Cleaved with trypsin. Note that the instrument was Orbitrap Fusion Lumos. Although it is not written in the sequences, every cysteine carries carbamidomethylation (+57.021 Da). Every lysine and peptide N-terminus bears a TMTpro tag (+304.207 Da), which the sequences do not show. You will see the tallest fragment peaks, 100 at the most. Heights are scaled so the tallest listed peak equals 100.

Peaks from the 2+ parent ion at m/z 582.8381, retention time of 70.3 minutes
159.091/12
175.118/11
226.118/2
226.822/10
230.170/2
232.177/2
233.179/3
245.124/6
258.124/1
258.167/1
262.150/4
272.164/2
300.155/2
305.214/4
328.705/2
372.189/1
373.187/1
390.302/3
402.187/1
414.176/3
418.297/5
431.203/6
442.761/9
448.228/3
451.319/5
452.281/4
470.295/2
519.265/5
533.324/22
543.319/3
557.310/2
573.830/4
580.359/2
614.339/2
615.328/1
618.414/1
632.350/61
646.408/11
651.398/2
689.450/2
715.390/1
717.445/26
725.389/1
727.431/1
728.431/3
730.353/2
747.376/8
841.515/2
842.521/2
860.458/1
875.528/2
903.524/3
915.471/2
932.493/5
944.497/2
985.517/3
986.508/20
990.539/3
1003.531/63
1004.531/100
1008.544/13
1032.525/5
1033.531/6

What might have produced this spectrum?
IDLAWSR, secure

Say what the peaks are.
159.091 is imm W | 175.118 is y1+ | 245.124 is y2-NH3+ | 258.124 is internal AW | 262.150 is y2+ | 300.155 is internal DLA | 305.214 is intact tag | 390.302 is a1+ | 418.297 is b1+ | 431.203 is y3-NH3+ | 448.228 is y3+ | 519.265 is y4+ | 533.324 is b2+ | 573.830 is precursor-H2O++ | 614.339 is y5-H2O+ | 615.328 is y5-NH3+ | 618.414 is a3+ | 632.350 is y5+ | 646.408 is b3+ | 689.450 is a4+ | 717.445 is b4+ | 730.353 is y6-NH3+ | 747.376 is y6+ | 875.528 is a5+ | 903.524 is b5+

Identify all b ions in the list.
b1, b2, b3, b4 and b5.

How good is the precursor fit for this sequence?
Theoretical m/z 582.8385; mass error -0.6 ppm.

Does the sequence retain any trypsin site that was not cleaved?
The peptide contains none.